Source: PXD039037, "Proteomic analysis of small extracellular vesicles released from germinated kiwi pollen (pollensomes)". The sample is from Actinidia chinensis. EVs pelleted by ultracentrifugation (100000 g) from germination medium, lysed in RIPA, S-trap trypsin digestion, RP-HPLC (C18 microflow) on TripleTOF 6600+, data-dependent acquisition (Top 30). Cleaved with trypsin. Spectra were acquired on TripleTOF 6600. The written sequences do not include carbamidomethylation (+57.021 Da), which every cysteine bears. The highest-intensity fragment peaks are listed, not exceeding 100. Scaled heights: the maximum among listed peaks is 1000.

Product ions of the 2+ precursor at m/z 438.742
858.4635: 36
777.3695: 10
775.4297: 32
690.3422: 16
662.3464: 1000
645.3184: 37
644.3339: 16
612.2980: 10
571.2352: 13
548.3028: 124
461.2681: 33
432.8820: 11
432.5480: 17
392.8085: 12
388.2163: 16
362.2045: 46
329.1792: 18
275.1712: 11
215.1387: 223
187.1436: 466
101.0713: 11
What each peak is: 275.17: y(3), 362.20: y(4), 461.27: y(5), 548.30: y(6), 662.35: y(7), 775.43: y(8), 388.22: y(8)^2, 215.14: b(2), 329.18: b(3), 644.33: y(7)-H2O, 645.32: y(7)-NH3, 187.14: a(2)
Candidate: TLNSVSAGK
Chance of being right: 99%
Other possibilities: nothing close
Chemical formula: C36H65N11O14; Monoisotopic mass: 875.4712 Da; Matched intensity: 94%; Bonds covered: 6 of 8; Observed mass: 875.469 Da; Order taken from the database: A7-K9